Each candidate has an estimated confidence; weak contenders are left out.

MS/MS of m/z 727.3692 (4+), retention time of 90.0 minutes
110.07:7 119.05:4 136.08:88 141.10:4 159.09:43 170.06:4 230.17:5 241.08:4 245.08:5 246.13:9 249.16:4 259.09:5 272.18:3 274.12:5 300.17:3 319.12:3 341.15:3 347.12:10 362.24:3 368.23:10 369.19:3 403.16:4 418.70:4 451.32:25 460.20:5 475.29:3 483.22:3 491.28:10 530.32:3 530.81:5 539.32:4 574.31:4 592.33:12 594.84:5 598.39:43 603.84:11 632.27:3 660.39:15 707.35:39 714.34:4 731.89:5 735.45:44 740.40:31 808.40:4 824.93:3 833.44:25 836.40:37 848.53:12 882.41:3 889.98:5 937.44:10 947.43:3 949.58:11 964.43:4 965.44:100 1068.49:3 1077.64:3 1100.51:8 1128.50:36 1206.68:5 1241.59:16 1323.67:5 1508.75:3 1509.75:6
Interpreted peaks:
mz,ion
451.32,y1
598.39,y2
735.45,y3
368.23,y3++
848.53,y4
949.58,y5
475.29,y5++
1077.64,y6
539.32,y6++
1206.68,y7
603.84,y7++
660.39,y8++
740.40,y9++
833.44,y10++
889.98,y11++
362.24,b1
491.28,b2
592.33,b3
707.35,b4
836.40,b5
965.44,b6
1128.50,b7
1241.59,b8
530.32,y6-H2O++
530.81,y6-NH3++
594.84,y7-H2O++
731.89,y9-NH3++
824.93,y10-NH3++
574.31,b3-H2O
947.43,b6-H2O
808.40,a5
937.44,a6
1100.51,a7
241.08,EE-H2O internal
245.08,DE internal
246.13,C(+57.02)I-CO internal
259.09,EE internal
272.18,LW-CO internal
274.12,C(+57.02)I internal
300.17,LW internal
319.12,WC(+57.02)-CO internal
347.12,WC(+57.02) internal
403.16,C(+57.02)IE internal
460.20,LWC(+57.02) internal
110.07,immonium H
136.08,immonium Y
159.09,immonium W
Candidate sequences: {"(+304.21)-GETDEEYLWC(+57.02)IEQTLHFK(+304.21)": "confident, 99%"}
Formula: C119[13C]14H198N26[15N]4O40S | Share of listed intensity explained: 92% | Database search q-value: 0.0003

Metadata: The study's record names Acyrthosiphon pisum and Mus musculus. Sample details: material: tissue membrane protein fraction (pooled TMT mix of six tissues); tmt channels: kidney, heart, brain, liver, brown adipose tissue, white adipose tissue (2 replicates each), tissue mixture; extract: SDC-ACE enriched de-palmitoylated peptides; method: TMTpro labelling, high pH RP fractionation, Orbitrap Exploris 480, HCD; fraction: high pH fraction 05. Proteins were subjected to digestion with trypsin. Fragmented using HCD.